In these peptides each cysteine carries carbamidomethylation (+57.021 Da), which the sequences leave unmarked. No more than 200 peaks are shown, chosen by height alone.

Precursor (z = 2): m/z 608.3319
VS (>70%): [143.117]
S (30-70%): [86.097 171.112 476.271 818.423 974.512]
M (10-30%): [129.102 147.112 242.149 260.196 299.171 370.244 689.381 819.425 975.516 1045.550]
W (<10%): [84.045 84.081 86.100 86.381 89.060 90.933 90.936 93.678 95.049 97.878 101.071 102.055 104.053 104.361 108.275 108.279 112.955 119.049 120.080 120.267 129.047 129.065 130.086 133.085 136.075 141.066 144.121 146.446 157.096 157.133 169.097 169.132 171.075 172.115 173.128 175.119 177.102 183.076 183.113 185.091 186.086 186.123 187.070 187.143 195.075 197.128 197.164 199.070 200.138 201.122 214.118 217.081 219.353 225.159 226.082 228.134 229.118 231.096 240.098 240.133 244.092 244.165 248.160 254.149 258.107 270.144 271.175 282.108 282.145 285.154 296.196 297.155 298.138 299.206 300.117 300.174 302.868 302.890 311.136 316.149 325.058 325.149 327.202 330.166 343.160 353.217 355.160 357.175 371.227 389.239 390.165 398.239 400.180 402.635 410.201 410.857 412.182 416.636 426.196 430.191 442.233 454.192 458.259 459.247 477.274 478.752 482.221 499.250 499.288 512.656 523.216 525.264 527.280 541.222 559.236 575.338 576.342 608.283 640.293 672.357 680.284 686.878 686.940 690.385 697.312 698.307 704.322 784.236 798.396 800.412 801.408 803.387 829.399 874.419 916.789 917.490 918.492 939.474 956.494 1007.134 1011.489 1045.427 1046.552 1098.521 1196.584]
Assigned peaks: y1 +K (147.11) | y2 +L (260.20) | y3 +E (389.24) | y4 +S (476.27) | y5 +V (575.34) | y6 +N (689.38) | y7 +E (818.42) | y8 +V (917.49) | y8^2 (459.25) | y9 +G (974.51) | y10 +A (1045.55) | b2 +GL (171.11) | b3 +A (242.15) | b4 +G (299.17) | b5 +V (398.24) | b6 +E (527.28) | y1-H2O (129.10) | y1-NH3 (130.09) | y3-H2O (371.23) | y4-H2O (458.26) | y6-NH3 (672.36) | y7-H2O (800.41) | y9-H2O (956.49) | y9-H2O^2 (478.75) | a2 (143.12) | a4 (271.18) | a5 (370.24) | a6 (499.29) | int AG-CO (101.07) | int AG (129.07) | int GV (157.10) | int NV-CO (186.12) | int SE-H2O (199.07) | int VE-CO (201.12) | int NV (214.12) | int SE (217.08) | int EN-H2O (226.08) | int AGV (228.13) | int VE (229.12) | int EN (244.09) | int VSE-H2O (298.14) | int VSE (316.15) | int VEN-H2O (325.15) | int SEL (330.17) | int VEN (343.16) | int AGVE (357.18) | int GVEN (400.18) | int ENVS (430.19) | E-H2O immonium (84.05) | K-NH3 immonium (84.08) | L/I immonium (86.10) | E immonium (102.06) | a2 iso1 (144.12) | b2 iso1 (172.12) | b4 iso1 (300.17) | y4 iso1 (477.27) | y5 iso1 (576.34) | y6 iso1 (690.39) | y7-H2O iso1 (801.41) | y7 iso1 (819.43) | y8 iso1 (918.49) | y9 iso1 (975.52) | y10 iso1 (1046.55)
Best match: GLAGVENVSELK (secure)
Mods: none; Elemental formula: C52H90N14O19; Error: -1.2 ppm; Bond coverage: 10 of 11; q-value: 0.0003; From protein: Glycogen phosphorylase, muscle form (Pygm, Q9WUB3); Residues: 18-29; Species: Mus musculus; Residues the ladder does not order: G1-L2
Likely interfering peptide: GIEQAVQSHAVAEEEAR/3 at m/z 608.63, with y1 (175.12) | b5 (499.25) | y6 (704.32) | y7 (803.39) | y8 (874.42) | y9 (1011.49) | y10 (1098.52)

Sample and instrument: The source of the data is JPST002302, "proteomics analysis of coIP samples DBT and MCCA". The sample was obtained from Mus musculus. enzyme=trypsin. Setup: Q Exactive, HCD.